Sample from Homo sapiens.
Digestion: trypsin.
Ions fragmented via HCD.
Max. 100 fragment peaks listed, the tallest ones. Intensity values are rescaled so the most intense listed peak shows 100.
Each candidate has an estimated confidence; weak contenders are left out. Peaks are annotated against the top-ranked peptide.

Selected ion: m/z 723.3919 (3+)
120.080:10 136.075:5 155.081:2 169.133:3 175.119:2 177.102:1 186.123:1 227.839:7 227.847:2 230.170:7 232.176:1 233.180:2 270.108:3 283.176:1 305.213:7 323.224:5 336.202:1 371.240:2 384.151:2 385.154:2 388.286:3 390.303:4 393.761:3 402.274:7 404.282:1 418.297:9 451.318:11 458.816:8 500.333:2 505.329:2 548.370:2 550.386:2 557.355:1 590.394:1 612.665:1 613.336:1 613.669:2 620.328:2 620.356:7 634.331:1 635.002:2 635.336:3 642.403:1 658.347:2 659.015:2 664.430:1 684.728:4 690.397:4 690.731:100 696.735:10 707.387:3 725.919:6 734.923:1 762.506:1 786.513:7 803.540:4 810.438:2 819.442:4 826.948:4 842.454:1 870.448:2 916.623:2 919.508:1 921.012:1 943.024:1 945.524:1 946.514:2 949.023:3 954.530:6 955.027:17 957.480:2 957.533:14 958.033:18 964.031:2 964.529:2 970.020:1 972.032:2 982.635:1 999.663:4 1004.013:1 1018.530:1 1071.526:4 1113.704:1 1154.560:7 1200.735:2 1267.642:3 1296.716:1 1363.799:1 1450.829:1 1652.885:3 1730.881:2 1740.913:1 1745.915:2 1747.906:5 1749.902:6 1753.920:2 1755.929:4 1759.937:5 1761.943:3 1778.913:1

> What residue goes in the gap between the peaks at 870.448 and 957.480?
The residue mass of serine (S) is 87.032, which matches the gap of 87.032.

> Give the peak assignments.
451.318 y1 +K[+304.2071]
803.540 y4 +PVR
402.274 y4^2
916.623 y5 +L
458.816 y5^2
418.297 b1 +[+304.2071]-L
505.329 b2 +S
620.356 b3 +D
707.387 b4 +S
870.448 b5 +Y
957.480 b6 +S
1071.526 b7 +N
590.394 y2-NH3
786.513 y4-NH3
393.761 y4-NH3^2
999.663 y6-H3PO4
500.333 y6-H3PO4^2
1113.704 y7-H3PO4
557.355 y7-H3PO4^2
1200.735 y8-H3PO4
1363.799 y9-H3PO4
1450.829 y10-H3PO4
725.919 y10-H3PO4^2
1652.885 y12-H3PO4
826.948 y12-H3PO4^2
1154.560 b8-H3PO4
1267.642 b9-H3PO4
810.438 b12-H3PO4^2
390.303 a1
842.454 a5
690.731 precursor-H3PO4^3
136.075 imm. Y
305.213 tag ion

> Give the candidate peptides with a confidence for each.
[+304.2071]-LSDSYSNT[+79.9663]LPVRK[+304.2071] (confidence 0.99)

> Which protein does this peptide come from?
BAR/IMD domain-containing adapter protein 2 (BAIAP2, Q9UQB8), residues 333 to 345.

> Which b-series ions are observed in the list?
b1, b2, b3, b4, b5, b6 and b7.

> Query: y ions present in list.
y1, y4 and y5.

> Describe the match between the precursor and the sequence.
By calculation the m/z is 723.3918, which means an error of +0.2 ppm.